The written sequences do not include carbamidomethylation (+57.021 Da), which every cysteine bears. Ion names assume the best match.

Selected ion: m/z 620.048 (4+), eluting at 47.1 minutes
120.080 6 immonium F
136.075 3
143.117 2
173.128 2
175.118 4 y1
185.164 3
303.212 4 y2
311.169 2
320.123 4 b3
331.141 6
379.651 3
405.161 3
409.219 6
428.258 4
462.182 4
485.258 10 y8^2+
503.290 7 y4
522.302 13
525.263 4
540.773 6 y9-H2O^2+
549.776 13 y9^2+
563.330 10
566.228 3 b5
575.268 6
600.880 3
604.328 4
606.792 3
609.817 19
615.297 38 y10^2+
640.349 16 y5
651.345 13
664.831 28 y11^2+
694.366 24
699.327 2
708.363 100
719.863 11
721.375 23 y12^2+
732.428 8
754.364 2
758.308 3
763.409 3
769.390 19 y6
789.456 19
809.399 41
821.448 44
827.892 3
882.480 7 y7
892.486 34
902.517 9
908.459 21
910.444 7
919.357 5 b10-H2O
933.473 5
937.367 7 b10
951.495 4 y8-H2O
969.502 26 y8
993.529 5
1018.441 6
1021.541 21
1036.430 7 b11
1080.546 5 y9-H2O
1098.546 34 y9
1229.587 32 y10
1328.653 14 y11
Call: DGFVM(+15.99)GEGAGVLVMESLEHAEKR, probability 99%
Elemental formula: C105H169N29O36S2; Bonds covered: 14 of 22; Measured neutral mass: 2476.163 Da; Order taken from the database: D1-F3, V4-M5, G6-G10, A20-E21

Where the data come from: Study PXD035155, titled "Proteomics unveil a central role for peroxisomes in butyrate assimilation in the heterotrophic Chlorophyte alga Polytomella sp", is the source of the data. The sample derives from Polytomella sp. SAG 198.80. Sample conditions: strain: SAG 198.80; material: cells; medium: HAP medium with acetate (1 gC/L); time: exponential growth phase. Proteins were subjected to digestion with trypsin. The experiment used Q Exactive HF as its mass spectrometer.